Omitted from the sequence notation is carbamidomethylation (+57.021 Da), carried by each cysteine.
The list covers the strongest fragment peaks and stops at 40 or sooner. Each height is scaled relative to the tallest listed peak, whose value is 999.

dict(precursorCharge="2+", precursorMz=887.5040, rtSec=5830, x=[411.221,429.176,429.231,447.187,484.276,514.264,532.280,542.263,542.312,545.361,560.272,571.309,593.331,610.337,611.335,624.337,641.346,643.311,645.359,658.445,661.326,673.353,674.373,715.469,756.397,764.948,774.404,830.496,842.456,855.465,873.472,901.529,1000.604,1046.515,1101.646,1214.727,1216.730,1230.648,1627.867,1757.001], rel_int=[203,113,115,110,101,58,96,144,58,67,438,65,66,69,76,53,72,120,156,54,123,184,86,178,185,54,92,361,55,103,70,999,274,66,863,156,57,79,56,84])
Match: IDLSMLTVADGLTLAIK [0.99]
Molecular formula: C79H140N18O25S
Calculated monoisotopic mass: 1772.9958 Da
Explained intensity: 78%
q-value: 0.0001
Stretches of unproven order: I1-S4, T13-I16
Peak annotations: {"545.361": "y5", "658.445": "y6", "715.469": "y7", "830.496": "y8", "901.529": "y9", "1000.604": "y10", "1101.646": "y11", "1214.727": "y12", "429.231": "b4", "560.272": "b5", "673.353": "b6", "774.404": "b7", "873.472": "b8", "1627.867": "b16", "542.312": "y11-H2O^2", "411.221": "b4-H2O", "542.263": "b5-H2O", "756.397": "b7-H2O", "855.465": "b8-H2O", "532.280": "a5", "645.359": "a6", "447.187": "internal DLSM"}

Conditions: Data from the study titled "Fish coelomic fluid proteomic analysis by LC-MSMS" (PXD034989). Proteins were digested with trypsin. Instrument for these spectra: timsTOF Pro.